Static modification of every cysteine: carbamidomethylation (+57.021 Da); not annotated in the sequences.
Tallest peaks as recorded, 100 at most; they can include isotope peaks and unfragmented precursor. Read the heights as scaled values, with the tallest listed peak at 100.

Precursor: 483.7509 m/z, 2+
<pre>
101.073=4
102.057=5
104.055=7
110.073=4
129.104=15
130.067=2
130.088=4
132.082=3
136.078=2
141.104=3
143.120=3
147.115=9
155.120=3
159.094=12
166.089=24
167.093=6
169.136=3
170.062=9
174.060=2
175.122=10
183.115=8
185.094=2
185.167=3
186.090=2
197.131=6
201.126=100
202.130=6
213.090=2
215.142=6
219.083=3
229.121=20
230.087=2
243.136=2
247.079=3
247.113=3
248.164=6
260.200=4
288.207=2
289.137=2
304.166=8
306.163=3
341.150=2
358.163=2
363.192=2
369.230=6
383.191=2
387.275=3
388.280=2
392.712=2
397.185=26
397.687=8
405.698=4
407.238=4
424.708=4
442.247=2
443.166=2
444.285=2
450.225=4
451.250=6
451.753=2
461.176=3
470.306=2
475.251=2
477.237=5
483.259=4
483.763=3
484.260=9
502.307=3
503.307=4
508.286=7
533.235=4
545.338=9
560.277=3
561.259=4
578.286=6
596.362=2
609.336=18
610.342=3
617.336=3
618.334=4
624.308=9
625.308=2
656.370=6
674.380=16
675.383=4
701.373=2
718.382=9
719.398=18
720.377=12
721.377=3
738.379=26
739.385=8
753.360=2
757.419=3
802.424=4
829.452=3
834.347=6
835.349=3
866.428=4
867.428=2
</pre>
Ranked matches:
* DLETTM[+15.9949]IK (0.99)
Matched intensity: 42%
Cleavages seen: 6 of 7
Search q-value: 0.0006
Protein match: Foldase protein PrsA (prsA, A0AAW9K647)
Taxon: Carnobacterium maltaromaticum
Ion assignments: 147.115: y1, 260.200: y2, 407.238: y3, 508.286: y4, 609.336: y5, 738.379: y6, 229.121: b2, 358.163: b3, 129.104: y1-H2O, 130.088: y1-NH3, 444.285: y4-CH4SO, 545.338: y5-CH4SO, 674.380: y6-CH4SO, 201.126: a2, 451.753: precursor-CH4SO++, 102.057: E immonium, 104.055: M immonium, 202.130: a2 isotope, 610.342: y5 isotope, 675.383: y6-CH4SO isotope, 739.385: y6 isotope
Probable second peptide in the scan: VM[+15.9949]TDDVIR/2 at m/z 482.75, with 175.122: y1, 247.113: b2, 288.207: y2, 387.275: y3, 502.307: y4, 617.336: y5, 718.382: y6

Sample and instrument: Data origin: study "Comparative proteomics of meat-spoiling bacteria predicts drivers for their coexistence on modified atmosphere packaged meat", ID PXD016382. Conditions of this sample: material: bacterial cells; medium: meat simulation medium; time: exponential growth phase. The digest was prepared with trypsin. The mass spectrometer used was Q Exactive HF-X, with HCD as the fragmentation method.